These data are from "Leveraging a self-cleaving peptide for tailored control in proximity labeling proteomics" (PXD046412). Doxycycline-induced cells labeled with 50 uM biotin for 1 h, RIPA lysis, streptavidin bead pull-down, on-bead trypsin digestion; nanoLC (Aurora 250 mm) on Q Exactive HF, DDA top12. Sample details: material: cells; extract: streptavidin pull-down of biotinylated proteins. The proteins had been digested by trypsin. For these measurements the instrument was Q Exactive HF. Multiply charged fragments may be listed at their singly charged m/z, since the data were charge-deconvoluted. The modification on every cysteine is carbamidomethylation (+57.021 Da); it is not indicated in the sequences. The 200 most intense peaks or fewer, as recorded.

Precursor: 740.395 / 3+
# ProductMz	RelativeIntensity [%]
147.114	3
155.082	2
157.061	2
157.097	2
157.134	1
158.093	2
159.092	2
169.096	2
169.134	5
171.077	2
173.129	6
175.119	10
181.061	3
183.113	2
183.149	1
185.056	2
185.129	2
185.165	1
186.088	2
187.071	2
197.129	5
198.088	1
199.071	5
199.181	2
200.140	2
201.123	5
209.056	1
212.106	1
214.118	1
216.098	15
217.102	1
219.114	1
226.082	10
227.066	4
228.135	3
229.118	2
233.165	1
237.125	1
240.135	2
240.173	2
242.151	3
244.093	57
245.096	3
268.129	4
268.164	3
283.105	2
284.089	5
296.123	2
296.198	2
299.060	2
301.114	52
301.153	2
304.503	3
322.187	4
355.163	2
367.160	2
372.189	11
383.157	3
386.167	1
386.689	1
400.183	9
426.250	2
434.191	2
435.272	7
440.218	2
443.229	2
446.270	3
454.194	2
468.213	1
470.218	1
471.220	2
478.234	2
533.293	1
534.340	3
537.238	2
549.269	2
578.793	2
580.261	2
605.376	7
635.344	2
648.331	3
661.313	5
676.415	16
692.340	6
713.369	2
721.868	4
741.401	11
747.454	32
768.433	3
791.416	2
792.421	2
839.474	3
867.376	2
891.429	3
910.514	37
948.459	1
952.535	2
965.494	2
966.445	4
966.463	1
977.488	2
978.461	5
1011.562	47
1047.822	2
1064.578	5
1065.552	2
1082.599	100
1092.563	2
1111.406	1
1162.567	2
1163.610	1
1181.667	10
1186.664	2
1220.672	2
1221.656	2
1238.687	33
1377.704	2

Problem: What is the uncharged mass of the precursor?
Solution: 2218.163 Da; that is (m/z − 1.00728) times 3.

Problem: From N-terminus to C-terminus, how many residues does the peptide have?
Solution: Residues: 20.

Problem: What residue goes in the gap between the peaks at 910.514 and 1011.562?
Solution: A difference of 101.048 is observed; it matches threonine (T), residue mass 101.048.

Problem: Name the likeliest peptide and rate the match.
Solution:
  ELLHSRNEGTATYAAAVLFR (prob. 90%)

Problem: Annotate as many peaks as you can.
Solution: 158.09 -> y1-NH3; 175.12 -> y1; 187.07 -> int. EG; 214.12 -> int. AAA; 216.10 -> int. NE-CO; 217.10 -> int. NE-CO+i; 226.08 -> int. NE-H2O; 242.15 -> int. AAV; 244.09 -> int. NE; 245.10 -> int. NE+i; 283.11 -> int. NEG-H2O; 301.11 -> int. NEG; 322.19 -> y2; 435.27 -> y3; 533.29 -> y10-NH3²⁺; 534.34 -> y4; 605.38 -> y5; 676.42 -> y6; 747.45 -> y7; 910.51 -> y8; 1011.56 -> y9; 1082.60 -> y10

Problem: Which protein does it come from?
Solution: Junction plakoglobin (JUP, P14923), residues 632 to 651.

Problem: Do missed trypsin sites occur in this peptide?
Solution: The sequence shows 1: after R6.

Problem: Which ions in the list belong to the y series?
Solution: y1, y2, y3, y4, y5, y6, y7, y8, y9 and y10.

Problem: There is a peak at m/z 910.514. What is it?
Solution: The ion y8 accounts for m/z 910.514: the last 8 residues (YAAAVLFR), charge 1+.